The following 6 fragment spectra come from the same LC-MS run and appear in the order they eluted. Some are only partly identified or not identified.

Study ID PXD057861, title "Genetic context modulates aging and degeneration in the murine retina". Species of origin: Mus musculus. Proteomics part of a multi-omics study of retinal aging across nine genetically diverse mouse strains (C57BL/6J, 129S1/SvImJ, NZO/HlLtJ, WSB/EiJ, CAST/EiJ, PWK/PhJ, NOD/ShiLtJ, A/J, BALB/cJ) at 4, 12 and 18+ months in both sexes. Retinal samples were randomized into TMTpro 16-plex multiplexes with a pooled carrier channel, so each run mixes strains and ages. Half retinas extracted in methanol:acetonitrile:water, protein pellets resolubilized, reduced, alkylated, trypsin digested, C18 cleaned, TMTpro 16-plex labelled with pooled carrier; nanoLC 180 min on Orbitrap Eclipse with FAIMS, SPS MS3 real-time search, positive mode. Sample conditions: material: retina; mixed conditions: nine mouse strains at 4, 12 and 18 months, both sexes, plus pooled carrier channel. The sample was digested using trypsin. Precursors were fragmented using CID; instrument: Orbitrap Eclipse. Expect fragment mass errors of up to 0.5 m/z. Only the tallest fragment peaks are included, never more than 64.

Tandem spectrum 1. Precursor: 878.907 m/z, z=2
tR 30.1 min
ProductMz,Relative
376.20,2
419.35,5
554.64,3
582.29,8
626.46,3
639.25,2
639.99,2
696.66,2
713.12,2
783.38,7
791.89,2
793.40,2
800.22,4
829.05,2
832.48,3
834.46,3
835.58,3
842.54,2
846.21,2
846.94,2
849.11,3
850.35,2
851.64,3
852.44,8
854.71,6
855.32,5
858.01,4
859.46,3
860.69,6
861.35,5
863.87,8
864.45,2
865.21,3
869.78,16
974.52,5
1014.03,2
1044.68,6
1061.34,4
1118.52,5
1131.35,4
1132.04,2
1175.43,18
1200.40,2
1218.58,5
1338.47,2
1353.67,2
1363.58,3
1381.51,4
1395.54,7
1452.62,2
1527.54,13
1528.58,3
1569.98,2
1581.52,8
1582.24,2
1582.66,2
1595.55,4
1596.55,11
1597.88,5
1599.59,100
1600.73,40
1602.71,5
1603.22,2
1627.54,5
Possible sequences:
1. (tmtpro)-GGYGGSSSSSSYGSGR: 0.99
Molecular formula: C65[13C]7H110N20[15N]2O29
Monoisotopic mass: 1755.7985 Da
Explained intensity: 27%
Observed mass: 1755.799 Da
Residues the ladder does not order: G13-R16
Identified fragments:
mz,ion
376.20,y4
419.35,b2
582.29,b3
626.46,y6
639.25,b4
800.22,y8
852.44,b7-18
869.78,precursor-18^2+
974.52,y10
1044.68,b9
1061.34,y11
1118.52,y12
1131.35,b10
1175.43,y13
1218.58,b11
1363.58,b12-18
1381.51,b12
1395.54,y15

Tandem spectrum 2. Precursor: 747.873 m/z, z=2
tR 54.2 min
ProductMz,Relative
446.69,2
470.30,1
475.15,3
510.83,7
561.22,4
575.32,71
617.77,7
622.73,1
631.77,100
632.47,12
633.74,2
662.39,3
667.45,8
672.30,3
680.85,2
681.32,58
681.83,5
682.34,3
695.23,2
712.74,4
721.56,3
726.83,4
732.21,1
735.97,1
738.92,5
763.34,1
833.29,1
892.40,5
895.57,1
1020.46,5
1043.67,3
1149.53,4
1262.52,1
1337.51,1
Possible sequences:
1. (tmtpro)-GHYTEGAELVD: 0.99
Molecular formula: C59[13C]7H100N14[15N]2O23
Monoisotopic mass: 1493.7323 Da
Explained intensity: 78%
Observed mass: 1493.731 Da
Residues the ladder does not order: G1-Y3, G6-A7
Identified fragments:
mz,ion
475.15,y4
510.83,b7^2+
575.32,b8^2+
631.77,b9^2+
662.39,b3
681.32,b10^2+
738.92,precursor-18^2+
763.34,b4
892.40,b5
1020.46,b7
1149.53,b8

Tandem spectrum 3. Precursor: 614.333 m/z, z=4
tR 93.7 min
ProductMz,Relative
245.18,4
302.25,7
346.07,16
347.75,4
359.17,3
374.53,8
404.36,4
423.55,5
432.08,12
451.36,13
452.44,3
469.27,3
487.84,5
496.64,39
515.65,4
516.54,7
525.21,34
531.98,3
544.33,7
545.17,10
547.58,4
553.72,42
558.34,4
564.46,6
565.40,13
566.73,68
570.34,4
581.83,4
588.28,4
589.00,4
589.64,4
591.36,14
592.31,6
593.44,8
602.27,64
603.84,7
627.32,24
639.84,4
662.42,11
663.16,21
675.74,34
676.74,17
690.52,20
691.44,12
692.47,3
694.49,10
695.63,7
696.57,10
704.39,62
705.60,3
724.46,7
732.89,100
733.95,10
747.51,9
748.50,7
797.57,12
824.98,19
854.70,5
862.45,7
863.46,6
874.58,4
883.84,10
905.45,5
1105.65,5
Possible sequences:
1. (tmtpro)-ATNVGDEGGFAPNILENK(tmtpro): 0.99
Molecular formula: C95[13C]14H174N24[15N]4O35
Monoisotopic mass: 2453.3047 Da
Explained intensity: 43%
From protein: Alpha-enolase (Eno1, P17182)
Observed mass: 2453.303 Da
Residues the ladder does not order: A1-N3, F10-I14
Identified fragments:
mz,ion
347.75,y3^2+
404.36,y4^2+
451.36,y1
452.44,y1 isotope
544.33,b9-18^2+
553.72,b9^2+
565.40,y2
591.36,b3
592.31,b3 isotope
662.42,b11^2+ or a4
675.74,y9^2+
690.52,b4
691.44,b4 isotope
694.49,y3
704.39,y10^2+
732.89,y11^2+
747.51,b5
854.70,y13^2+
862.45,b6
1105.65,b9

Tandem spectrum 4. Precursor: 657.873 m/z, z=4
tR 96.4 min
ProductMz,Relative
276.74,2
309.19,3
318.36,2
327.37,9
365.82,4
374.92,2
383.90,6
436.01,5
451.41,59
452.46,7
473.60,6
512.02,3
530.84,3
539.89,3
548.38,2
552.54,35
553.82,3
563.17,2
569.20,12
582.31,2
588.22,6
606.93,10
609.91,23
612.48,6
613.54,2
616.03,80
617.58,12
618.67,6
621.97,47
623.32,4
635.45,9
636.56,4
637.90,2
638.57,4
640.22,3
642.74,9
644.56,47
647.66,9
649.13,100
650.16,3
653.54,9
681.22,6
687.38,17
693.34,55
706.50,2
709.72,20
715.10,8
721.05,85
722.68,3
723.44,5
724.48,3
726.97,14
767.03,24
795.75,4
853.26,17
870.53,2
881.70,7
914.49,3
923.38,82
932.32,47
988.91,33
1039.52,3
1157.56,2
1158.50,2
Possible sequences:
1. (tmtpro)-AFSLFDK(tmtpro)DGDGTITTK(tmtpro): 0.99
Molecular formula: C100[13C]21H193N21[15N]6O36
Monoisotopic mass: 2627.4628 Da
Explained intensity: 30%
Observed mass: 2627.463 Da
Residues the ladder does not order: A1-L4, D6-K7
Identified fragments:
mz,ion
276.74,y2^2+
327.37,y3^2+
383.90,y4^2+
451.41,y1
452.46,y1 isotope
552.54,y2
635.45,y3-18
653.54,y3
709.72,b7^2+
723.44,b4
724.48,b4 isotope
767.03,b8^2+
795.75,b9^2+
853.26,b10^2+
870.53,b5
881.70,b11^2+
932.32,b12^2+
988.91,b13^2+

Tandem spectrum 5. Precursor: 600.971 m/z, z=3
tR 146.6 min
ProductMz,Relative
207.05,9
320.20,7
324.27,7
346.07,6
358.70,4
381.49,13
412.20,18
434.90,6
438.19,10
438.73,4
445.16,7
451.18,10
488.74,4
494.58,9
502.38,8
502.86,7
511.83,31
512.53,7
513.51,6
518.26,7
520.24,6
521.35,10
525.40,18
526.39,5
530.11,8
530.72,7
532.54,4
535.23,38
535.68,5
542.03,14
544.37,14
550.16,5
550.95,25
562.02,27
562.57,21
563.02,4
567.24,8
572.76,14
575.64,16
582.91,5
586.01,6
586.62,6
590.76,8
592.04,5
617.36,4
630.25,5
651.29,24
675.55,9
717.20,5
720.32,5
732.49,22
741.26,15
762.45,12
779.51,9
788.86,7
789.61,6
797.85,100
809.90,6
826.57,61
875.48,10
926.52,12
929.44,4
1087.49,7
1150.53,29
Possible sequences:
1. (tmtpro)-C(cam)PEALFQPSFLGM: 0.90
Molecular formula: C76[13C]7H126N16[15N]2O22S2
Monoisotopic mass: 1799.8911 Da
Explained intensity: 48%
Observed mass: 1799.891 Da
Residues the ladder does not order: C1-A4, P8-F10
Identified fragments:
mz,ion
207.05,y2
320.20,y3
438.19,b5^2+
502.86,b6-18^2+
511.83,b6^2+
544.37,b2-18
575.64,b7^2+
651.29,y6
732.49,b10-18^2+
741.26,b10^2+
762.45,b4
779.51,y7
797.85,b11^2+
826.57,b12^2+
875.48,b5
926.52,y8
1150.53,b7

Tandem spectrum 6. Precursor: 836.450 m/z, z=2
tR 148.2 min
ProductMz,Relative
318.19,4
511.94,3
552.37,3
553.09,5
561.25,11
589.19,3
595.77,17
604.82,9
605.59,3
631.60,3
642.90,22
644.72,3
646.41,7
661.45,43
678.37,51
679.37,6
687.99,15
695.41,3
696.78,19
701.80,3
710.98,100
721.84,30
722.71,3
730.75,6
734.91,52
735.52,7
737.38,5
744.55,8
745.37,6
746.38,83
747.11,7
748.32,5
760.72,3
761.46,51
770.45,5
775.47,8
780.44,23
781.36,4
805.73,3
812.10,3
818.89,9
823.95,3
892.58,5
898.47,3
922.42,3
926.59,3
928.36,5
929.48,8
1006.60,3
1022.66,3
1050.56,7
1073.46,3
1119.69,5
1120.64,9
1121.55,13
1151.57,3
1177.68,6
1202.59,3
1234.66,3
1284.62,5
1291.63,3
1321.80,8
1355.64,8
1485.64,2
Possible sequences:
1. (tmtpro)-NVLIFDLGGGTFD: 0.40
Observed mass: 1670.885 Da
Identified fragments:
mz,ion
553.09,y6
631.60,b3
744.55,b4
928.36,y9
1006.60,b6
1119.69,b7